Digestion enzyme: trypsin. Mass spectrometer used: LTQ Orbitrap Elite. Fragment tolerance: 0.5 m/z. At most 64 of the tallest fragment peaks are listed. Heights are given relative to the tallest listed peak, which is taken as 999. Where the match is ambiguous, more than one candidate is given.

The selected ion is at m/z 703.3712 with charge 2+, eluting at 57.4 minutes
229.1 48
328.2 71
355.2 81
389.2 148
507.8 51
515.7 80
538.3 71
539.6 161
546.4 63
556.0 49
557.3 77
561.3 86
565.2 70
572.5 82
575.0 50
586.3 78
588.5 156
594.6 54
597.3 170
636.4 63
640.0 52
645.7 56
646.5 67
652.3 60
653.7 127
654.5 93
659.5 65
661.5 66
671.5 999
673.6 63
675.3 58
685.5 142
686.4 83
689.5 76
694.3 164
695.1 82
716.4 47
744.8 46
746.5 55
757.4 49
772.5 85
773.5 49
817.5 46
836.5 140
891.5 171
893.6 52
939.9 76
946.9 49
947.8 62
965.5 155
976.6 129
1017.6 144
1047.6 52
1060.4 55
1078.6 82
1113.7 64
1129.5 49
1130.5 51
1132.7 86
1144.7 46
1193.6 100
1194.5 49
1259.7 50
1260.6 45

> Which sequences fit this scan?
{"VLDLEM(ox)KGDIEK": "very strong, 99%"}

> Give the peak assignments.
671.5 [y6-H2O+], 597.3 [y10++], 694.3 [p-H2O++], 588.5 [y10-H2O++], 965.5 [y8+], 389.2 [y3+], 1017.6 [b9+], 836.5 [y7+], 1193.6 [y10+], 561.3 [y5+], 1078.6 [y9+], 689.5 [y6+], 328.2 [b3+], 1113.7 [b10-NH3+], 1130.5 [b10+], 1259.7 [b11+], 1194.5 [y10+ isotope], 817.5 [a7+], 1260.6 [b11+ isotope]